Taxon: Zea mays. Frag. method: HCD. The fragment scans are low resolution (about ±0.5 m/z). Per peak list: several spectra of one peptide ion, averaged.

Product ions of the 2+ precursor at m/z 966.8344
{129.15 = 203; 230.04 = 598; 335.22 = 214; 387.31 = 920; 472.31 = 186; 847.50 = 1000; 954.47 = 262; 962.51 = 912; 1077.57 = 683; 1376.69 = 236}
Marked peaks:
* 387.31 = y3 +LVR
* 847.50 = y7
* 962.51 = y8 +D
* 1077.57 = y9 +D
* 230.04 = b2 +DN
Candidate sequences:
1. DNDDDS[Phospho]NDDDESELVR (fairly high, 90%)
PTMs: phosphorylation on S6
Formula: C69H106N21O42P
Intensity explained: 79%